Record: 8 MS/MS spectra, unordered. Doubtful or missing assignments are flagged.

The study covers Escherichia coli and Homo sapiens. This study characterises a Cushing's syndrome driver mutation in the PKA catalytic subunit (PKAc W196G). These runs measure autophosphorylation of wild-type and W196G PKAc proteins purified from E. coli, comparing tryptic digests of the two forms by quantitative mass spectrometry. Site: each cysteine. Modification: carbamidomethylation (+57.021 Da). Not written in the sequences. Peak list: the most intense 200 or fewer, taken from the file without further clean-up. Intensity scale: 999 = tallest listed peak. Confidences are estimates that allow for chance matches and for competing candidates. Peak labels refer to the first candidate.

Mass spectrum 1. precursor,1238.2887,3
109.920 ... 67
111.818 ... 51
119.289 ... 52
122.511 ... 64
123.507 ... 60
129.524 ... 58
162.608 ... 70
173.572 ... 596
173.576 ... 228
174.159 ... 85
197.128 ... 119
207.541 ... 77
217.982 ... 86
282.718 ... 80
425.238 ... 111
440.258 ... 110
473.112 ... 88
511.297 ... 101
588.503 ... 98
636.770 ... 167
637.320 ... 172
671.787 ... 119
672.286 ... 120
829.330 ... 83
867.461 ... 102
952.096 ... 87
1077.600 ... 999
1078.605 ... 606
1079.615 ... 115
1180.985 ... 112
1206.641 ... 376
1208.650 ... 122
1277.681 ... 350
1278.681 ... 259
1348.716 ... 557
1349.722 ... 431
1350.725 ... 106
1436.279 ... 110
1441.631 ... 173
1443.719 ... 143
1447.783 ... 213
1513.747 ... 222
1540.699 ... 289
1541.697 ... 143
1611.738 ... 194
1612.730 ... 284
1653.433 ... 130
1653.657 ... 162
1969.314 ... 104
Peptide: unidentified

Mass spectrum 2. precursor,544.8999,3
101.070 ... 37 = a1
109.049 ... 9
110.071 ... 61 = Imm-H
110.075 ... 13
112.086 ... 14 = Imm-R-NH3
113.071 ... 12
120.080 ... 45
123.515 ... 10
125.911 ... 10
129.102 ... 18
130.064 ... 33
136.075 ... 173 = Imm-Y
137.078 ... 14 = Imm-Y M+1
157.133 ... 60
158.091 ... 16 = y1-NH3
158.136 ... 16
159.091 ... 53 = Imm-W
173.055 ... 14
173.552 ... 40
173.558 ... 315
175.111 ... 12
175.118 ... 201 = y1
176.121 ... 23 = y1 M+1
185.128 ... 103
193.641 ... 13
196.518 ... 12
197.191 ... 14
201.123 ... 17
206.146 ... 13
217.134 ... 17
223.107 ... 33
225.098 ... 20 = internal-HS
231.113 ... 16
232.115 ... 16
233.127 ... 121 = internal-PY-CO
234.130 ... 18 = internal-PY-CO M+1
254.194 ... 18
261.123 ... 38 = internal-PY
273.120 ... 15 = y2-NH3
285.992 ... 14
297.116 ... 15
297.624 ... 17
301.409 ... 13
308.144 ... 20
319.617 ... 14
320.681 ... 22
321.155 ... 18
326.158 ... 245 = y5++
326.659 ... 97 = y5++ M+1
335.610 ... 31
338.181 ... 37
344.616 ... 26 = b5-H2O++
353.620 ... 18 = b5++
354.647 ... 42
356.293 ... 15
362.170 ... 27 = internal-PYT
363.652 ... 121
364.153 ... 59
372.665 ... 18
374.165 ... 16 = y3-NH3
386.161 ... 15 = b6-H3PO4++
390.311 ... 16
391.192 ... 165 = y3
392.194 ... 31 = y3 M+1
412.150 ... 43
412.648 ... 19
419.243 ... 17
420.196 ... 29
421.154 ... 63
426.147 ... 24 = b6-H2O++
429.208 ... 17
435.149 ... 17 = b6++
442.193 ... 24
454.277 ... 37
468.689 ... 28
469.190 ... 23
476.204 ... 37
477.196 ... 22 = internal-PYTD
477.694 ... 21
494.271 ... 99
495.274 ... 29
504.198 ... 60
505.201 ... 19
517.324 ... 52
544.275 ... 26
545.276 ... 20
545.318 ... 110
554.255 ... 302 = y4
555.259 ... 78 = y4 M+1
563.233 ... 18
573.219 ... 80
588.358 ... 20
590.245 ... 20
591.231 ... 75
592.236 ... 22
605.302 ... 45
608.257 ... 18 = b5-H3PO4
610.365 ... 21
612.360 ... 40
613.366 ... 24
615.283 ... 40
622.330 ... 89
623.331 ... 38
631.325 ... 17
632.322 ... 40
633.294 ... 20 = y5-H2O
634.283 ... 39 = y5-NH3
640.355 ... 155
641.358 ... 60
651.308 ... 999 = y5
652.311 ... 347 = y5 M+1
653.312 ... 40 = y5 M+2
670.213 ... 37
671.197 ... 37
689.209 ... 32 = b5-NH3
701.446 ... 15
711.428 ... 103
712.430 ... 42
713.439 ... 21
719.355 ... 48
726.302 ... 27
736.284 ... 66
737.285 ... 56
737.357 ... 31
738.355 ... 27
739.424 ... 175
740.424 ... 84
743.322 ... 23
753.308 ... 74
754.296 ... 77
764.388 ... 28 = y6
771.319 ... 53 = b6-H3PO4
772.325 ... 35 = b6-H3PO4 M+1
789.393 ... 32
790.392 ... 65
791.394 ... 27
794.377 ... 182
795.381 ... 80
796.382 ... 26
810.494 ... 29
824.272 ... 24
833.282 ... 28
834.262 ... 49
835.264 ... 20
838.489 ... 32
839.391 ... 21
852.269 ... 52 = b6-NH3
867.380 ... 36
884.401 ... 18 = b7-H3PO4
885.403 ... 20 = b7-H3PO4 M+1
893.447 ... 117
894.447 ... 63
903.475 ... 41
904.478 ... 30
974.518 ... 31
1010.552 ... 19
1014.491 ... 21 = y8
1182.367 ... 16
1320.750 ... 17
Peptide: QS[Phospho]WHSYIPYTDR - 90%; or QSWHS[Phospho]YIPYTDR - 10%
The doubt is over which residue is modified.
PTMs: phosphorylation on S2
Intensity explained: 43%
Bonds covered: 7 of 11

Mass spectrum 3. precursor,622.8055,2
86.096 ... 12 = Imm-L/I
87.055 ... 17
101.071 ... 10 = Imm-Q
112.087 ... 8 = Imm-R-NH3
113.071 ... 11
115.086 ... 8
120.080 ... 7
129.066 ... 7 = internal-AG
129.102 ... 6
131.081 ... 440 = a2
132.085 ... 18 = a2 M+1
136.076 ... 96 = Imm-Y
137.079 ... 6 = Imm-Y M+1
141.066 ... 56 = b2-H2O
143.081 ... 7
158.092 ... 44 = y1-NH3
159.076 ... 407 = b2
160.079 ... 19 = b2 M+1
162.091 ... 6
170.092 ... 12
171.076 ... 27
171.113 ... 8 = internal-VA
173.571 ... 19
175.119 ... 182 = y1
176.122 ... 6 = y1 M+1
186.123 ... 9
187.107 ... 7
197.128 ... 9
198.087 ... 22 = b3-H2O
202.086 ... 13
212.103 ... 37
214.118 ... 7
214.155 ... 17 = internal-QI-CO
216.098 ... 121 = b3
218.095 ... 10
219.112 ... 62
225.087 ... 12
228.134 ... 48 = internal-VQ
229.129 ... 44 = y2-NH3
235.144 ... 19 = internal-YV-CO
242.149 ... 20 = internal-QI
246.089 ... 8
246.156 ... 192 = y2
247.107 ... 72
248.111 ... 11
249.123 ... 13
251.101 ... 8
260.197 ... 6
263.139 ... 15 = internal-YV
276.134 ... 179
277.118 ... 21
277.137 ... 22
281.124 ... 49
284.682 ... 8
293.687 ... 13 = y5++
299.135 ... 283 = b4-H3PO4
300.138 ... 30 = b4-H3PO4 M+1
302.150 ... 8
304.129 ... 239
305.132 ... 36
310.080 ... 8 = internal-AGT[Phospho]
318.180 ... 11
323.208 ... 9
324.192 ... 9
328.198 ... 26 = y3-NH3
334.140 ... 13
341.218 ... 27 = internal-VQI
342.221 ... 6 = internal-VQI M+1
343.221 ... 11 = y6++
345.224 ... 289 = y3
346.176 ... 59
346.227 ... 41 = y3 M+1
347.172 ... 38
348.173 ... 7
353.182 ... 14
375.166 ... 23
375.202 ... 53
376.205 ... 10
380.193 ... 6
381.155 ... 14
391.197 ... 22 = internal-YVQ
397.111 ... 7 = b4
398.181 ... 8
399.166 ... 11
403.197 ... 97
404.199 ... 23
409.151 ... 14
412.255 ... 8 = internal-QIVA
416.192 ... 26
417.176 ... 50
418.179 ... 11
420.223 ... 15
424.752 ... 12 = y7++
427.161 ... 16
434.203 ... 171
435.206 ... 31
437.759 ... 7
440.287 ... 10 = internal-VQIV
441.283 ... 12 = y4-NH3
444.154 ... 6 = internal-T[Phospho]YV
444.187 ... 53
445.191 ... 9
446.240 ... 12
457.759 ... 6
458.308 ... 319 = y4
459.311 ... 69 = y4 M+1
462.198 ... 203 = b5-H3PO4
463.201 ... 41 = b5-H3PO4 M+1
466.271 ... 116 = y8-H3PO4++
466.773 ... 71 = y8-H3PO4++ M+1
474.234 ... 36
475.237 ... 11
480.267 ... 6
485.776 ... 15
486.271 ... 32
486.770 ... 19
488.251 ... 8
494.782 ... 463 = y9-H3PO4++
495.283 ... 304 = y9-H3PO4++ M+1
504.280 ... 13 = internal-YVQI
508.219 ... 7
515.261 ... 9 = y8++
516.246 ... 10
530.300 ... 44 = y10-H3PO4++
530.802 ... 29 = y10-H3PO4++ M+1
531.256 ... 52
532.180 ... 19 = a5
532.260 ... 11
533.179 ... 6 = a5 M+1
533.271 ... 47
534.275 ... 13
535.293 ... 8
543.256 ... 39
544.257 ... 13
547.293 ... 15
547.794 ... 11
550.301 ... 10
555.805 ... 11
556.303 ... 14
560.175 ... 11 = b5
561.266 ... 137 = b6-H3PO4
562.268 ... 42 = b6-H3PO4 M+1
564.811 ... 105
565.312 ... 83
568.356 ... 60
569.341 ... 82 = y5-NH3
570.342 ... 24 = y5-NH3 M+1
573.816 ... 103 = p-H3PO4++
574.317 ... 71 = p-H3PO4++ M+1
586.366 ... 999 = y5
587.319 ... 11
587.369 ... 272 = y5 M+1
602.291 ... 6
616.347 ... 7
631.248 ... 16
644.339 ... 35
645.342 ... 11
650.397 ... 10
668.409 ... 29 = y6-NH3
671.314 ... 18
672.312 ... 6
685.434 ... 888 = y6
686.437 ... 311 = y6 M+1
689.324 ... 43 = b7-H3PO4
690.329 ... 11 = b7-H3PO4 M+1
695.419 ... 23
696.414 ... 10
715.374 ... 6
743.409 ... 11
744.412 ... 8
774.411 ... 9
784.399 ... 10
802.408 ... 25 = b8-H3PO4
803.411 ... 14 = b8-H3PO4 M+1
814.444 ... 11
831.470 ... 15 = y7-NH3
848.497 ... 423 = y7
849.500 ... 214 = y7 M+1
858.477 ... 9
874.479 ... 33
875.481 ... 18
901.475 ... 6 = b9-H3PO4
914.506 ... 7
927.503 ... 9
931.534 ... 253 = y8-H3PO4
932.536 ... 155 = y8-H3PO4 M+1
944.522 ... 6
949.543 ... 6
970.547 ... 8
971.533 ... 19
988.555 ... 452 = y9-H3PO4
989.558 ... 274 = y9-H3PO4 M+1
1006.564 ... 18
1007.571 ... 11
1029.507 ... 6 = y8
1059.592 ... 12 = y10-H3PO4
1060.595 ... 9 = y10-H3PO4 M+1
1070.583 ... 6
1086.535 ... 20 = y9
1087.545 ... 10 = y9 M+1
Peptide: SAGT[Phospho]YVQIVAR - 99%
PTMs: phosphorylation on T4
Intensity explained: 77%
Bonds covered: 9 of 10

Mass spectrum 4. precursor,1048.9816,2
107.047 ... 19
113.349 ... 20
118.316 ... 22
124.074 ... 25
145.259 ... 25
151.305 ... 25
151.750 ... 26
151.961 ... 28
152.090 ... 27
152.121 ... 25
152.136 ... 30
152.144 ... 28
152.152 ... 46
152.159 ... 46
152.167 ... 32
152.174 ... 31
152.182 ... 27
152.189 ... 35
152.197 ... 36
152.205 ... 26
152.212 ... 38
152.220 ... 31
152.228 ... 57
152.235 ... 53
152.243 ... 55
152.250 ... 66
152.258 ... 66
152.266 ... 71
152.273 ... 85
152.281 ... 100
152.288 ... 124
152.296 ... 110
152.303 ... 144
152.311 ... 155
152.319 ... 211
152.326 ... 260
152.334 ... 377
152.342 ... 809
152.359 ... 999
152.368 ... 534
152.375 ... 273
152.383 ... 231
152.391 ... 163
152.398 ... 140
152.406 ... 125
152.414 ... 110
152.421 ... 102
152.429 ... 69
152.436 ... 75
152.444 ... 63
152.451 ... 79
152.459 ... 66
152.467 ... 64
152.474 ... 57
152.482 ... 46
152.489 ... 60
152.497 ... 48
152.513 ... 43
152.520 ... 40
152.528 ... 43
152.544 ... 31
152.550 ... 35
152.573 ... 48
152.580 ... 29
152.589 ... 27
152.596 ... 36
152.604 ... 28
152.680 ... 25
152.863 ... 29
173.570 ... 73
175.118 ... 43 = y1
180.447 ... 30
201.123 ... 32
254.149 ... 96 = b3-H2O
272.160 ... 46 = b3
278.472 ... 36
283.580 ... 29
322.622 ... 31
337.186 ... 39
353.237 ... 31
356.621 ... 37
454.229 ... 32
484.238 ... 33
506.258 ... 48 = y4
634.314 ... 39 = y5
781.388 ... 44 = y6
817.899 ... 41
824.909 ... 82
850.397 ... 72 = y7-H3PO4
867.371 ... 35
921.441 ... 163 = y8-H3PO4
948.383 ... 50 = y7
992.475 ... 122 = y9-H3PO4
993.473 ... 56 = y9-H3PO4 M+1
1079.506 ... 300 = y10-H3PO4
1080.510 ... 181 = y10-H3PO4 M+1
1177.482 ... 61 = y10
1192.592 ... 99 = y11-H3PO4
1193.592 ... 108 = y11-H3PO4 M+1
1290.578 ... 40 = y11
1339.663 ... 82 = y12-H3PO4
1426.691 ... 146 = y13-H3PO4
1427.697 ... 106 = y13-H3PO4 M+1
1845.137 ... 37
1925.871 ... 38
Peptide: ASLATESFISAAS[Phospho]FQETTR - 99%
PTMs: phosphorylation on S13
Intensity explained: 20%
Bonds covered: 8 of 18

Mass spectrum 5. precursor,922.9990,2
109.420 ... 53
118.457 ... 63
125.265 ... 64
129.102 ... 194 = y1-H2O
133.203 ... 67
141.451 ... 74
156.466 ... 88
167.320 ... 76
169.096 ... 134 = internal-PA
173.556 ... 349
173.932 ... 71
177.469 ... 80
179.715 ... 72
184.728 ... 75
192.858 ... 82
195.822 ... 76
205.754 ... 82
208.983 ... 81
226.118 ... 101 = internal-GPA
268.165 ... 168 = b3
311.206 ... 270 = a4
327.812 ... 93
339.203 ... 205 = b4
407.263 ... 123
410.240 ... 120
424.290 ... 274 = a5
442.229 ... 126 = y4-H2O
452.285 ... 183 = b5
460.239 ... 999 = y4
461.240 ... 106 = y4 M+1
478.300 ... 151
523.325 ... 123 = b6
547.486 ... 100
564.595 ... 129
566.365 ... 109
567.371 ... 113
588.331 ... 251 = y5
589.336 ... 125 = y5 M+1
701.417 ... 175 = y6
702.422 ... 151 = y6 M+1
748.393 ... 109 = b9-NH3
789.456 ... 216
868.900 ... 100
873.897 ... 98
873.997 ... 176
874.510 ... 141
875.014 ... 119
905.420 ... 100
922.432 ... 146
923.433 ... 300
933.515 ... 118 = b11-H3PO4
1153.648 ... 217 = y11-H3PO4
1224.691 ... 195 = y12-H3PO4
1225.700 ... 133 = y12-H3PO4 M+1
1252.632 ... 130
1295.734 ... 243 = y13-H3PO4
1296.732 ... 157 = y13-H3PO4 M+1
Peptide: LGPALAAGNS[Phospho]VILKPSEK - 99%
PTMs: phosphorylation on S10
Intensity explained: 55%
Bonds covered: 7 of 17

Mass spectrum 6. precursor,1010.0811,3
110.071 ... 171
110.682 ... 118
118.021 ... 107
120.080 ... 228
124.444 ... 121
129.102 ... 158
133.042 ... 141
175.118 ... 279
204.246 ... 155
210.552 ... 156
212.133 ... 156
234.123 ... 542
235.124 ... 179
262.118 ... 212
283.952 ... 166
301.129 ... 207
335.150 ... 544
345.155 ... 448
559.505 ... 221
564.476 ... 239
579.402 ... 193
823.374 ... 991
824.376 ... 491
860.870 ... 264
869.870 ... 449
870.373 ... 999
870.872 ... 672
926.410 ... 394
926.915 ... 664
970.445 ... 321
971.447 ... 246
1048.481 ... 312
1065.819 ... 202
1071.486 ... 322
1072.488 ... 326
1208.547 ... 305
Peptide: unidentified

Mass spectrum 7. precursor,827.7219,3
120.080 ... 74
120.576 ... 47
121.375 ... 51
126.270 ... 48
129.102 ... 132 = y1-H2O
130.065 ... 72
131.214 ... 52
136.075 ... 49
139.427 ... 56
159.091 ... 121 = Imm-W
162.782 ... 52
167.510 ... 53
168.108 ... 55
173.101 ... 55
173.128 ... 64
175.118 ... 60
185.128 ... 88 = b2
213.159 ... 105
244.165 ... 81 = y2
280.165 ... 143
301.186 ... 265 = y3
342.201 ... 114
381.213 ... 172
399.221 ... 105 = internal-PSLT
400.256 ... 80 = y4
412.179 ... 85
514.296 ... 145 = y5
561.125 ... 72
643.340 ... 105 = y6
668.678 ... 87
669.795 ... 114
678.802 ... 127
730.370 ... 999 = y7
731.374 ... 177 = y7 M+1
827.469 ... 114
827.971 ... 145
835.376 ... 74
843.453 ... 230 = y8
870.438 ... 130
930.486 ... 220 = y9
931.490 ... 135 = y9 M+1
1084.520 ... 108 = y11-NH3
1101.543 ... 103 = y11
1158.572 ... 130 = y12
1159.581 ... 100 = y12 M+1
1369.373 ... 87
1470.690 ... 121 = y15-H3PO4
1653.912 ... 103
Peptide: LAPSLTLGCGS[Phospho]WGGNSISENVGPK - 60%; or LAPS[Phospho]LTLGCGSWGGNSISENVGPK - 25%; or LAPSLT[Phospho]LGCGSWGGNSISENVGPK - 10%
The doubt is over which residue is modified.

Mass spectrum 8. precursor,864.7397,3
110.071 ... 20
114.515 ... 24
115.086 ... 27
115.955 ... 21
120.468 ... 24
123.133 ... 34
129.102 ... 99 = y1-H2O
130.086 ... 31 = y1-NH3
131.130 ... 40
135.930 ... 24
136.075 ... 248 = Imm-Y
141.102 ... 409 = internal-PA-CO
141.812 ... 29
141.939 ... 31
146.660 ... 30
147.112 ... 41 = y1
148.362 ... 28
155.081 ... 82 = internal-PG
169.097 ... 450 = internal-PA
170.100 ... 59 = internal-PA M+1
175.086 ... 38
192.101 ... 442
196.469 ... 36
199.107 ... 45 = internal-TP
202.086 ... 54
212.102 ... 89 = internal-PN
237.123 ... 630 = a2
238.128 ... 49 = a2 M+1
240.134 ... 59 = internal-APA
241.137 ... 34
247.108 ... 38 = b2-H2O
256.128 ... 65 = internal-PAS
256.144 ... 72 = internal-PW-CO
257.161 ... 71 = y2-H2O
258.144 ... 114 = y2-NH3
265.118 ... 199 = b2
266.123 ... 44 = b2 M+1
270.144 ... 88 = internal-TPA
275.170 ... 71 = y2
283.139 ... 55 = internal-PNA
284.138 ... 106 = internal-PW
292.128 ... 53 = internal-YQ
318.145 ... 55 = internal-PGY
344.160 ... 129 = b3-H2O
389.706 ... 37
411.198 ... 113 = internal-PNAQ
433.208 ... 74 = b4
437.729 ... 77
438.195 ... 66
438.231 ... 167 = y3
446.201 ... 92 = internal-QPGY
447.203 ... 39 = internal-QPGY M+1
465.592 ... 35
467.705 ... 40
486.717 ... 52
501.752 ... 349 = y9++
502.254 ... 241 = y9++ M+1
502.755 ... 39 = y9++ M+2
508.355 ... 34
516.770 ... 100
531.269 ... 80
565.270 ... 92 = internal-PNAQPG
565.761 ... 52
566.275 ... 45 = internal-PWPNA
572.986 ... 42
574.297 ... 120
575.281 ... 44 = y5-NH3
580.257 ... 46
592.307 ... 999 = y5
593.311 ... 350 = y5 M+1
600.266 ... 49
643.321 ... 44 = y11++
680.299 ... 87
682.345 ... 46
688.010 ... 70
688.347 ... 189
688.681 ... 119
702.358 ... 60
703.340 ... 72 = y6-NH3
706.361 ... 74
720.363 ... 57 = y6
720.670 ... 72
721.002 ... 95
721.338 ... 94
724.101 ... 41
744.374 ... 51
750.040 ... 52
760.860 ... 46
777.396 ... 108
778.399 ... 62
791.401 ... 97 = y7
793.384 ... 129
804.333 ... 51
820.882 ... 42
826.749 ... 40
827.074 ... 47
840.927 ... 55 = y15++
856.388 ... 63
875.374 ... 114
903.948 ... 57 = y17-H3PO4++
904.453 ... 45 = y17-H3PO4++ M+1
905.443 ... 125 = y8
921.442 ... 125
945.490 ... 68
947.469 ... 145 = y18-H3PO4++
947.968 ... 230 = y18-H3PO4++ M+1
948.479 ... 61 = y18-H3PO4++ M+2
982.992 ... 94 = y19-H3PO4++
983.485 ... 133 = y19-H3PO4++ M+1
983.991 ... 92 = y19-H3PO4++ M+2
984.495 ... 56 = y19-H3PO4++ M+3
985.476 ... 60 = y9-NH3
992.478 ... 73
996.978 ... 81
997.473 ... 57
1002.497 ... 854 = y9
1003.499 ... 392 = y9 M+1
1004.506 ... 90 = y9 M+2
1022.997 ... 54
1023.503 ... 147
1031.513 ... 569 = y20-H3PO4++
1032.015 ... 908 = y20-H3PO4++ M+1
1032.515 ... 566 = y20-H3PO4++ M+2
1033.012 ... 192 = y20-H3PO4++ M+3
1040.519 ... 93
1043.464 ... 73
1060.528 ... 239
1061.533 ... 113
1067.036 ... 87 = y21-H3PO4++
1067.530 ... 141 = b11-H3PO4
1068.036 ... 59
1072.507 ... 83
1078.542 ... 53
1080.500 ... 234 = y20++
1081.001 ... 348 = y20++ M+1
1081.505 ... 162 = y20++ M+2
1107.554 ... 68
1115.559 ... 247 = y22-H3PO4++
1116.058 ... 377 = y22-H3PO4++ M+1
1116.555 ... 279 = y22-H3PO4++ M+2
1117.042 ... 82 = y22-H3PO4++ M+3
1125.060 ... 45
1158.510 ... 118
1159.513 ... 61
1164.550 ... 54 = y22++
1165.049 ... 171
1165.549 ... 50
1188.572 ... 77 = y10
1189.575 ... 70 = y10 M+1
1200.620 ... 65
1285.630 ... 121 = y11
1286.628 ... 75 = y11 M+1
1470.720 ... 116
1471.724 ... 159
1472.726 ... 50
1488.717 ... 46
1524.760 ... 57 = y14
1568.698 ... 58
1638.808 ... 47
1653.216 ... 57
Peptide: YTPAPASGS[Phospho]RPAAPWPNAQPGYQK - 85%; or YTPAPAS[Phospho]GSRPAAPWPNAQPGYQK - 15%
The doubt is over which residue is modified.
PTMs: phosphorylation on S9
Intensity explained: 69%
Bonds covered: 14 of 23